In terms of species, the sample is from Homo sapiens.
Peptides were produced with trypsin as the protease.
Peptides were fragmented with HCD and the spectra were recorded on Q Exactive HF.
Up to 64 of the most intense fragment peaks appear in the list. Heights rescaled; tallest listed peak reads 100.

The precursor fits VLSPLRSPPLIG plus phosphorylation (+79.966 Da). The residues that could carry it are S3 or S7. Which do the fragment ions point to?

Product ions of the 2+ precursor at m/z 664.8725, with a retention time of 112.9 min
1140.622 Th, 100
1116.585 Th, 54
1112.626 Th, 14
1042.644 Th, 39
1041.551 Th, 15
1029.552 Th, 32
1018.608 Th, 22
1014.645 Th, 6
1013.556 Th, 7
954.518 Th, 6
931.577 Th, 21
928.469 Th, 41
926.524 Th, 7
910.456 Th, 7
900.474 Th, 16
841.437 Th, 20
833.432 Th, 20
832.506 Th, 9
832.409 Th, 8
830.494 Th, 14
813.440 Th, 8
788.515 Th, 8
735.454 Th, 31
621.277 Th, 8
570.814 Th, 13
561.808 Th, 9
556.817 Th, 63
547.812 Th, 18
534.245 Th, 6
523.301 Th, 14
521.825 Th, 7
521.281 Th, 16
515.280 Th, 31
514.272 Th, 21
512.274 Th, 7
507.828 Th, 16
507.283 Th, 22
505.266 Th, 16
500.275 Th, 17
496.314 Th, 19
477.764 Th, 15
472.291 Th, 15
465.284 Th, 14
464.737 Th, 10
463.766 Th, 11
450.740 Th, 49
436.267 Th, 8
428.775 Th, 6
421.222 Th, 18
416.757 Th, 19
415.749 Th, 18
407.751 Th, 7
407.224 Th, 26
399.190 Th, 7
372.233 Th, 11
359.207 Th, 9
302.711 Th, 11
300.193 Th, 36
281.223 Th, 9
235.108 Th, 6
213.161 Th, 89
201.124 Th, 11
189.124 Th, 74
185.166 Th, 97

S7 bears the modification, and the peptide is VLSPLRS(+79.97)PPLIG. The modification must be on S7, not on S3, to fit b3 at 300.193, y9(2+) at 515.280 and y9 at 1029.552.

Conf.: 0.99
What each peak is: 189.124 y2; 496.314 y5; 1029.552 y9; 515.280 y9(2+); 1116.585 y10; 213.161 b2; 300.193 b3; 833.432 b7; 514.272 b9(2+); 1140.622 b10; 570.814 b10(2+); 931.577 y9-H3PO4; 1018.608 y10-H3PO4; 735.454 b7-H3PO4; 832.506 b8-H3PO4; 416.757 b8-H3PO4(2+); 465.284 b9-H3PO4(2+); 505.266 b9-H2O(2+); 1042.644 b10-H3PO4; 521.825 b10-H3PO4(2+); 561.808 b10-H2O(2+); 185.166 a2; 1112.626 a10; 201.124 internal-LS; 534.245 internal-PLRS(+79.97)